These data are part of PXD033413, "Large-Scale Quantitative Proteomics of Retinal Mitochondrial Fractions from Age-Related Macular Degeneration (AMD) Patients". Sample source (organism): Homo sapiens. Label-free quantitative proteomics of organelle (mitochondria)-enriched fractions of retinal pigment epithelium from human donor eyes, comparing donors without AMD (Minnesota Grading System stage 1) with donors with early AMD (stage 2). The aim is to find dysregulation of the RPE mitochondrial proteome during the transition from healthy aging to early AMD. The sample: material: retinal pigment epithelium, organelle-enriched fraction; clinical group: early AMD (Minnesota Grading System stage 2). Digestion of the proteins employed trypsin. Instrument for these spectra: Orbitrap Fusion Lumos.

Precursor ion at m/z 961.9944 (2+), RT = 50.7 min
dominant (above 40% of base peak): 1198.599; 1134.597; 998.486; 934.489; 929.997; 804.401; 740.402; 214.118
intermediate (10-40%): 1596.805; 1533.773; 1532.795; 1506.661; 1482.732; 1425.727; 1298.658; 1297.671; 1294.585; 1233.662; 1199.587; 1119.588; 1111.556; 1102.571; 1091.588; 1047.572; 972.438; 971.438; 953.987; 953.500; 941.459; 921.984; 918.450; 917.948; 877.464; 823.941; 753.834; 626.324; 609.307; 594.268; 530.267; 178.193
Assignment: VNINGGAVSLGHPIGM(ox)SGAR, probability 99%
Elemental formula: C80H135N27O26S; Calculated monoisotopic mass: 1921.9792 Da; Mass error: -2.6 ppm; Protein: Acetyl-CoA acetyltransferase, mitochondrial (ACAT1, P24752); Species: Homo sapiens; Order not fixed by the main ion series: V1-N2, G6-A7, P13-I14, G15-M16, S17-R20
Identified fragments: 214.12 -> b2, 530.27 -> y6-CH4SO, 594.27 -> y6, 609.31 -> b7-NH3, 626.32 -> b7, 740.40 -> y8-CH4SO, 804.40 -> y8, 877.46 -> y9-CH4SO, 930.00 -> precursor-CH4SO^2, 934.49 -> y10-CH4SO, 941.46 -> y9, 953.50 -> precursor-NH3^2, 998.49 -> y10, 1047.57 -> y11-CH4SO, 1091.59 -> a12, 1102.57 -> b12-NH3, 1111.56 -> y11, 1119.59 -> b12, 1134.60 -> y12-CH4SO, 1198.60 -> y12, 1233.66 -> y13-CH4SO, 1297.67 -> y13, 1425.73 -> y15, 1482.73 -> y16, 1532.80 -> y17-CH4SO, 1533.77 -> b16, 1596.81 -> y17